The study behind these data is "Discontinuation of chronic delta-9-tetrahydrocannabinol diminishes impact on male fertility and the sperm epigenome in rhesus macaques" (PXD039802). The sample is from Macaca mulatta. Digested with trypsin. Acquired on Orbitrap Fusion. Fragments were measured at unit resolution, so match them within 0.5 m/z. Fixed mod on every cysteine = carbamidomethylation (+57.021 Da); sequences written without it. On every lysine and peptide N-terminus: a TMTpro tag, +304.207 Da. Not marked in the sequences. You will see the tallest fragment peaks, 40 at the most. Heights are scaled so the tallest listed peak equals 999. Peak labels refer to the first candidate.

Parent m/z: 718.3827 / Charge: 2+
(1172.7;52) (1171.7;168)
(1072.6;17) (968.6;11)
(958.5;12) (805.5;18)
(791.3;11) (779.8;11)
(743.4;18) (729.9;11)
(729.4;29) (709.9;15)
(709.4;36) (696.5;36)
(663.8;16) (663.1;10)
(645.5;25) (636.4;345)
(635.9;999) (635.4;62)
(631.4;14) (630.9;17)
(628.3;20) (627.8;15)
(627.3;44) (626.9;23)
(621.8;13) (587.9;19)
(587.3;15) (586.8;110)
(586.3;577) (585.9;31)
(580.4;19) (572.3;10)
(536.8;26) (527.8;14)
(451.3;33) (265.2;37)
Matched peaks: 265.2 is y2 +VF, 1171.7 is b7, 709.4 is parent-H2O²⁺, 1172.7 is b7+i
Suggested sequence: YQFNTNVVF - 90%
Elemental formula: C62[13C]7H99N13[15N]2O18
Calculated mass: 1434.7468 Da
Precursor error: +2.8 ppm
Matched intensity: 10%
Cleavages seen: 1 of 8
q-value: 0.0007
Stretches of unproven order: Y1-V7, V8-F9